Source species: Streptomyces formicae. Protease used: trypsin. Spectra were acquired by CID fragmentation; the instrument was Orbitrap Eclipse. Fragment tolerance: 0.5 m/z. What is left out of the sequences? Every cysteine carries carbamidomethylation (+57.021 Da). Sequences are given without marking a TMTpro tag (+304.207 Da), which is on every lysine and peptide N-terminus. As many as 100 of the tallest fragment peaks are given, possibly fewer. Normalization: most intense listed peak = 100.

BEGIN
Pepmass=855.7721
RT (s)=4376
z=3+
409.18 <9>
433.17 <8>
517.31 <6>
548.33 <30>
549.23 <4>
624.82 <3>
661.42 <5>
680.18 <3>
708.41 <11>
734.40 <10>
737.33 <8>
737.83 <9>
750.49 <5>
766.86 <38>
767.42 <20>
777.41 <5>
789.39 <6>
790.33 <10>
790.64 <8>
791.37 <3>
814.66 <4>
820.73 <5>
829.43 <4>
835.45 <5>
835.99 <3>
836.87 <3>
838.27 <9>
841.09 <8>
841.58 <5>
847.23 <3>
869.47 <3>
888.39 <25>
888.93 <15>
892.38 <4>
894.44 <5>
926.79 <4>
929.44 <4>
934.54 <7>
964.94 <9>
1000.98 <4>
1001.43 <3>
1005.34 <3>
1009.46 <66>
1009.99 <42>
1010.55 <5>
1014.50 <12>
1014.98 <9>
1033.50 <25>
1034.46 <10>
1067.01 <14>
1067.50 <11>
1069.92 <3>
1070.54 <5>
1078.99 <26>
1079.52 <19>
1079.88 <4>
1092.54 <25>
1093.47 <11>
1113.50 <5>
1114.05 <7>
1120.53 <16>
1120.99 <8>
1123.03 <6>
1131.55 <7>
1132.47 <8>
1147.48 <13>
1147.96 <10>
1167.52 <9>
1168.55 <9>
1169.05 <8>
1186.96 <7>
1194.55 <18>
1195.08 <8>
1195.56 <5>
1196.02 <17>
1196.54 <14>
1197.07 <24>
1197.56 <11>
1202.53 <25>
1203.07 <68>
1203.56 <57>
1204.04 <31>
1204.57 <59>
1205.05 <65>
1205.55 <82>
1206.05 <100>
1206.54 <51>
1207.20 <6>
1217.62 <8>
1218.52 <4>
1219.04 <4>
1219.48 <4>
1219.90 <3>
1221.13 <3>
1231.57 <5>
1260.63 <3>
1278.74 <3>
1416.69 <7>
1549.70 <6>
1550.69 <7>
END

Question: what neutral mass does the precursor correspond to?
From (m/z − 1.00728) × 3 we get 2564.294 Da.

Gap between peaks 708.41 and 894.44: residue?
Gap: 186.03 | Match: tryptophan (W) | Residue mass: 186.08

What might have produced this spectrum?
1. QDLENEVGQRPTWAVESFR	99%

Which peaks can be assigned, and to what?
mz,ion
1009.46,y17 2+
766.86,y13 2+
548.33,b2
1078.99,b16 2+
1092.54,y9
888.39,y15 2+
1033.50,b6
1196.02,b18 2+
1067.01,y18 2+
1014.50,b15 2+
708.41,y6
1093.47,y9 isotope
790.33,b4
1034.46,b6 isotope
409.18,y3
737.83,b10 2+
964.94,b14 2+
1132.47,b7
433.17,b1
894.44,y7
661.42,b3
929.44,b13 2+
549.23,b2 isotope
624.82,y10 2+

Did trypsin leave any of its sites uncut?
Missed cleavages: none.

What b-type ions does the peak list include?
b1, b2, b3, b4, b6, b7, b10, b13, b14, b15, b16 and b18.